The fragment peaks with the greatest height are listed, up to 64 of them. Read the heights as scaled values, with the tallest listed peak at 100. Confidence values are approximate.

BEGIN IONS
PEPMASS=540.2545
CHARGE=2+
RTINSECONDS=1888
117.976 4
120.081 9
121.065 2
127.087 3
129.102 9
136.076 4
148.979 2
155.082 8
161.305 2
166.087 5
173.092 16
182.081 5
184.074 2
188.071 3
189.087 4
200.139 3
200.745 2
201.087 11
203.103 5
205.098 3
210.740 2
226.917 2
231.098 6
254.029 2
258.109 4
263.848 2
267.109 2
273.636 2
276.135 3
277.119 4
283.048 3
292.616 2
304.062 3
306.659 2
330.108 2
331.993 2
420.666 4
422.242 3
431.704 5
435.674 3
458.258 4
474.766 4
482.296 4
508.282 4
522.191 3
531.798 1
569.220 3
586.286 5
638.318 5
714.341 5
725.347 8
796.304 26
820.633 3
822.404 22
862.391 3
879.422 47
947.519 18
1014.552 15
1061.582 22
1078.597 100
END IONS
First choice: AEGPSDTKQF - 0.99
Modifications: none; Chemical formula: C46H70N12O18; Monoisotopic mass: 1078.4931 Da; Error: +1.2 ppm; Share of listed intensity explained: 31%; Backbone bonds with an ion: 6 of 9; Taxon: Homo sapiens; Neutral mass: 1078.494 Da; Order not fixed by the main ion series: A1-E2, D6-T7, K8-Q9
Ions assigned: y8 (879.422), y7 (822.404), a2 (173.092), b2 (201.087), imm F (120.081), y6 (725.347), y1 (166.087), y5 (638.318), y8-NH3++ (431.704), b3 (258.109), y2-NH3 (277.119), y3 (422.242), y8-NH3 (862.391), y2-H2O (276.135)

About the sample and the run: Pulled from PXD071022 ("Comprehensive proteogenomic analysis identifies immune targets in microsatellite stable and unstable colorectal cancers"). Sample organism: Homo sapiens. Sample conditions: material: primary tumor tissue (colon); clinical group: colorectal signet ring cell carcinoma; extract: HLA class I peptides (W6/32 immunoprecipitation). Undigested sample; no protease applied. For these measurements the instrument was Orbitrap Ascend.